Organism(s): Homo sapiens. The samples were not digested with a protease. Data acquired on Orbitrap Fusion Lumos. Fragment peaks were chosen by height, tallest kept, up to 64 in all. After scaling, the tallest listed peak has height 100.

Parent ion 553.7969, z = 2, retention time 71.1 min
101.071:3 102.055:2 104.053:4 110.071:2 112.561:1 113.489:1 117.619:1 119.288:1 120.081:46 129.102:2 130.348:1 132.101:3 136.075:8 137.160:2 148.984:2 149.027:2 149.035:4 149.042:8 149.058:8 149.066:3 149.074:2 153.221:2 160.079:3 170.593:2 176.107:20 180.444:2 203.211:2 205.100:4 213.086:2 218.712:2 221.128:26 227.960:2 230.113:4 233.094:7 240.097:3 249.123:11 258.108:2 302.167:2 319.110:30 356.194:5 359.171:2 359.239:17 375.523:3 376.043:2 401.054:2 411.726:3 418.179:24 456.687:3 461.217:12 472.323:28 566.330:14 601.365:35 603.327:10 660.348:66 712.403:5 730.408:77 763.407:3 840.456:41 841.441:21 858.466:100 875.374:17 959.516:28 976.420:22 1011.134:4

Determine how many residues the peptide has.
It contains 9 residues.

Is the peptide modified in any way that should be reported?
Negative.

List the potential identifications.
FTQEELRAL (almost certain, 99%)

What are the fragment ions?
101.07 -> imm Q | 102.06 -> imm E | 120.08 -> imm F | 132.10 -> y(1) | 221.13 -> a(2) | 230.11 -> int. TQ | 240.10 -> int. QE-H2O | 249.12 -> b(2) | 258.11 -> int. QE | 359.17 -> b(3)-H2O | 359.24 -> y(3) | 472.32 -> y(4) | 601.37 -> y(5) | 712.40 -> y(6)-H2O | 730.41 -> y(6) | 840.46 -> y(7)-H2O | 841.44 -> y(7)-NH3 | 858.47 -> y(7) | 959.52 -> y(8)